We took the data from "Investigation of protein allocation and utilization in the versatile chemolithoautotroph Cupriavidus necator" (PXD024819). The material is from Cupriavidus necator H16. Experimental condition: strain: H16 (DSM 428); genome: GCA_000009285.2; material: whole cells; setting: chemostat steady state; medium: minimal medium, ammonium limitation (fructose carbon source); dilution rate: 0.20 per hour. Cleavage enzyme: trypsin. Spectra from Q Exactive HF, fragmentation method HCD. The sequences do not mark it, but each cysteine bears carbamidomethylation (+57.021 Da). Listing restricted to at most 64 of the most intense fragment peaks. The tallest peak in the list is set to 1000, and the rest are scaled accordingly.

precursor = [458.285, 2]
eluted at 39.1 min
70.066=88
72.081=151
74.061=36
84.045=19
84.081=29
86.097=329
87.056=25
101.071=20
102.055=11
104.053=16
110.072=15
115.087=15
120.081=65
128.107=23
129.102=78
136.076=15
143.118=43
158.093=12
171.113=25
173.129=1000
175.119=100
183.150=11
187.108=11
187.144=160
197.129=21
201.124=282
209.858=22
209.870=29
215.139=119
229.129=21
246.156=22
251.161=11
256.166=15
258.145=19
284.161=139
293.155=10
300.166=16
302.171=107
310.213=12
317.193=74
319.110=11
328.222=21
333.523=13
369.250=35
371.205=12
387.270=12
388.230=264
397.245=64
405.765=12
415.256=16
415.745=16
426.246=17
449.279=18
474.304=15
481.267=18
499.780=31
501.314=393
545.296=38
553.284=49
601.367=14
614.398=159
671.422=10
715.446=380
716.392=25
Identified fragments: 175.119 -> y1 +R | 246.156 -> y2 +A | 317.193 -> y3 +A | 388.230 -> y4 +A | 501.314 -> y5 +L | 251.161 -> y5++ | 614.398 -> y6 +L | 715.446 -> y7 +T | 201.124 -> b2 +SI | 302.171 -> b3 +T | 415.256 -> b4 +L | 158.093 -> y1-NH3 | 229.129 -> y2-NH3 | 300.166 -> y3-NH3 | 371.205 -> y4-NH3 | 405.765 -> y8-H2O++ | 284.161 -> b3-H2O | 397.245 -> b4-H2O | 173.129 -> a2 | 449.279 -> prec-H2O++ | 187.144 -> int(IT-CO) | 197.129 -> int(IT-H2O) | 215.139 -> int(IT) | 256.166 -> int(LAA) | 310.213 -> int(ITL-H2O) | 328.222 -> int(ITL) | 369.250 -> int(LLAA) | 74.061 -> imm(T) | 86.097 -> imm(L/I)
Candidates:
1. SITLLAAAR (99%)
Calculated monoisotopic mass: 914.5549 Da
Share of listed intensity explained: 79%
Protein's organism: Cupriavidus necator
Stretches of unproven order: S1-I2